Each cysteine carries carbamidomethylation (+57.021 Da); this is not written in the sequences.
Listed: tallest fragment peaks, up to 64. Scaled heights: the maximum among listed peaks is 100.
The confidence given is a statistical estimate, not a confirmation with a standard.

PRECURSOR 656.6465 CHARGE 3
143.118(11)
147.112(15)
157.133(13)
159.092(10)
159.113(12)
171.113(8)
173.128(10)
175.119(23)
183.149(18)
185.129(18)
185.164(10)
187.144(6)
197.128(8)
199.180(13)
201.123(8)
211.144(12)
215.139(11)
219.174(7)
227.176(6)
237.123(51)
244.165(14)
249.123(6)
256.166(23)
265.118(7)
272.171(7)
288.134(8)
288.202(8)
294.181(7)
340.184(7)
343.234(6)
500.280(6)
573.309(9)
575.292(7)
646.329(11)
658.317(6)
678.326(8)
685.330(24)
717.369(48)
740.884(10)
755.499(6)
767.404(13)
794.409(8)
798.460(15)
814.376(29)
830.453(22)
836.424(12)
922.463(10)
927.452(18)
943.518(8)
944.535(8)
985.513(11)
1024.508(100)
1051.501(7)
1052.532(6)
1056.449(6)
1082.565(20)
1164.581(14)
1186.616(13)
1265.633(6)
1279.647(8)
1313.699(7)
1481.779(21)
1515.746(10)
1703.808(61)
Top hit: TYSTSYTLEDLDREFK
Assignment confidence: 99%
Molecular formula: C87H130N20O32
Mass error: +0.8 ppm
Matched intensity: 20%
Bonds covered: 8 of 15
Protein's organism: Homo sapiens
Measured neutral mass: 1966.918 Da
Assigned peaks:
143.118(11) [unassigned]
147.112(15) [y1]
157.133(13) [unassigned]
159.092(10) [unassigned]
159.113(12) [unassigned]
171.113(8) [unassigned]
173.128(10) [unassigned]
175.119(23) [unassigned]
183.149(18) [unassigned]
185.129(18) [unassigned]
185.164(10) [unassigned]
187.144(6) [unassigned]
197.128(8) [unassigned]
199.180(13) [unassigned]
201.123(8) [unassigned]
211.144(12) [unassigned]
215.139(11) [unassigned]
219.174(7) [unassigned]
227.176(6) [unassigned]
237.123(51) [a2]
244.165(14) [unassigned]
249.123(6) [unassigned]
256.166(23) [unassigned]
265.118(7) [b2]
272.171(7) [unassigned]
288.134(8) [unassigned]
288.202(8) [unassigned]
294.181(7) [y2]
340.184(7) [unassigned]
343.234(6) [unassigned]
500.280(6) [unassigned]
573.309(9) [unassigned]
575.292(7) [unassigned]
646.329(11) [unassigned]
658.317(6) [unassigned]
678.326(8) [unassigned]
685.330(24) [unassigned]
717.369(48) [unassigned]
740.884(10) [unassigned]
755.499(6) [unassigned]
767.404(13) [unassigned]
794.409(8) [unassigned]
798.460(15) [unassigned]
814.376(29) [unassigned]
830.453(22) [unassigned]
836.424(12) [unassigned]
922.463(10) [y7]
927.452(18) [unassigned]
943.518(8) [unassigned]
944.535(8) [unassigned]
985.513(11) [unassigned]
1024.508(100) [unassigned]
1051.501(7) [y8]
1052.532(6) [unassigned]
1056.449(6) [unassigned]
1082.565(20) [unassigned]
1164.581(14) [y9]
1186.616(13) [unassigned]
1265.633(6) [y10]
1279.647(8) [unassigned]
1313.699(7) [unassigned]
1481.779(21) [unassigned]
1515.746(10) [y12]
1703.808(61) [y14]

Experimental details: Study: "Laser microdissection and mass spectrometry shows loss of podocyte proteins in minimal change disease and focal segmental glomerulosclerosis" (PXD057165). Sample species: Homo sapiens. The sample: material: kidney glomeruli (laser-microdissected, FFPE biopsy); clinical group: membranous nephropathy. Proteins were subjected to digestion with trypsin. Mass spectrometer: Q Exactive.